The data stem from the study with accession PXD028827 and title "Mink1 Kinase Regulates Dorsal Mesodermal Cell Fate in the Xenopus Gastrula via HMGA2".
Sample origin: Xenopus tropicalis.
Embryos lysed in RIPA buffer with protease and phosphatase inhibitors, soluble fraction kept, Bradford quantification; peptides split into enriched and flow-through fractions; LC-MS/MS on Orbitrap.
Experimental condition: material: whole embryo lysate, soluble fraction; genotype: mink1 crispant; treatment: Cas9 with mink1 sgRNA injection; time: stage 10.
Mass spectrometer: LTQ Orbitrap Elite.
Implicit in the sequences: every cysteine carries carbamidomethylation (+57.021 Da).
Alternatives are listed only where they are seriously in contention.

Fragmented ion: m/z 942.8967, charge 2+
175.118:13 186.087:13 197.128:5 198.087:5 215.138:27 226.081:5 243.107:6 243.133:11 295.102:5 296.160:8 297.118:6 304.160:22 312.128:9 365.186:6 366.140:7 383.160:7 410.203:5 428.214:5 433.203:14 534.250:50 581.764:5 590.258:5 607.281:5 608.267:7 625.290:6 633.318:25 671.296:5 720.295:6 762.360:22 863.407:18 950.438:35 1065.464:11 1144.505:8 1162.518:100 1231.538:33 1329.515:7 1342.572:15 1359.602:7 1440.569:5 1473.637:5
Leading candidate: EIANQS[+79.9663]PDSTEVTEER (confidence 99%)
PTMs: phosphorylation on S6
Marked peaks: 175.118 -> y_1 +R, 304.160 -> y_2 +E, 433.203 -> y_3 +E, 534.250 -> y_4 +T, 633.318 -> y_5 +V, 762.360 -> y_6 +E, 863.407 -> y_7 +T, 950.438 -> y_8 +S, 1065.464 -> y_9 +D, 1162.518 -> y_10 +P, 581.764 -> y_10(2+), 1329.515 -> y_11 +S[+79.9663], 243.133 -> b_2 +EI, 428.214 -> b_4 +AN, 1144.505 -> y_10-18, 1231.538 -> y_11-98, 1359.602 -> y_12-98, 1473.637 -> y_13-98, 296.160 -> b_3-18, 410.203 -> b_4-18, 625.290 -> b_6-98, 215.138 -> a_2, 186.087 -> internal AN, 243.107 -> internal NQ